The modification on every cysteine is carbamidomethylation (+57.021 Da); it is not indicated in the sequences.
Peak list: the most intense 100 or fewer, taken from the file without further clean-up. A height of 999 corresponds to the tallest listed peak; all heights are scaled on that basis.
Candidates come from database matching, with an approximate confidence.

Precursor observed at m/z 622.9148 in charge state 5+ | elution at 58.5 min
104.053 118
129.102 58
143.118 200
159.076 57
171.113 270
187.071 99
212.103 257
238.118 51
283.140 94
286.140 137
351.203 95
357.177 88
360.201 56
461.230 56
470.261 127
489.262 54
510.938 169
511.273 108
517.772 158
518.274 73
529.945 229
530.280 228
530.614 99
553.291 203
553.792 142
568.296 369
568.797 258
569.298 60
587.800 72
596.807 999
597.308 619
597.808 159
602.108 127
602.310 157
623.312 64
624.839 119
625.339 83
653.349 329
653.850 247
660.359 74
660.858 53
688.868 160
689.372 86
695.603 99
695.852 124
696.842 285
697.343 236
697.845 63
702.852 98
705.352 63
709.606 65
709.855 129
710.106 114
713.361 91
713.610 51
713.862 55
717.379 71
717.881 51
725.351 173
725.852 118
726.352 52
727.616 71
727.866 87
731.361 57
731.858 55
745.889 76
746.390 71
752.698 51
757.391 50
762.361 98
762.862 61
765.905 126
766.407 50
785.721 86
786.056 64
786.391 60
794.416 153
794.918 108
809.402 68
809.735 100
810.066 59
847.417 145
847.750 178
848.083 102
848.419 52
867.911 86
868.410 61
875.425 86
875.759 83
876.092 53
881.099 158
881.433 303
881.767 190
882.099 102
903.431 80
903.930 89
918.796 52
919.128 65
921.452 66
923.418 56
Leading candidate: VADALTNAVAHVDDMPN[+0.9840]ALSALSDLHAHKL, 85%
PTMs: deamidation on N17
Calculated monoisotopic mass: 3109.5502 Da
Precursor mass error: -4.1 ppm
Intensity explained: 38%
From protein: Hemoglobin subunit alpha (HBA1, P69905)
Residues: 63-92
Taxon: Homo sapiens
Assignments:
104.053 → imm(M)
143.118 → a2
171.113 → b2
286.140 → b3
351.203 → y6-NH3++
357.177 → b4
470.261 → b5
529.945 → y15+++
530.280 → y15+++ isotope
530.614 → y15+++ 2nd isotope
553.291 → b6-H2O
587.800 → y11-NH3++
696.842 → b14++
697.343 → b14++ isotope
697.845 → b14++ 2nd isotope
745.889 → y14++
746.390 → y14++ isotope
752.698 → y21+++
762.361 → b15++
762.862 → b15++ isotope
785.721 → y22+++
786.056 → y22+++ isotope
786.391 → y22+++ 2nd isotope
794.416 → y15++
794.918 → y15++ isotope
809.402 → y23+++
809.735 → y23+++ isotope
810.066 → y23+++ 2nd isotope
847.417 → y24+++
847.750 → y24+++ isotope
848.083 → y24+++ 2nd isotope
848.419 → y24+++ 3rd isotope
881.099 → y25+++
881.433 → y25+++ isotope
881.767 → y25+++ 2nd isotope
882.099 → y25+++ 3rd isotope
918.796 → y26+++
919.128 → y26+++ isotope

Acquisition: Derived from Homo sapiens. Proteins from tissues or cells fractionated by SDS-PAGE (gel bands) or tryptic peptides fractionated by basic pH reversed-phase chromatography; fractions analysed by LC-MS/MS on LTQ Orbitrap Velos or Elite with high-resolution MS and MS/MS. Recorded for this sample: clinical group: histologically normal; time: adult; material: lung; extract: basic reversed-phase peptide fractionation; method: basic reversed-phase fractionation, LTQ Orbitrap Velos; fraction: 13. Fragmentation type: HCD.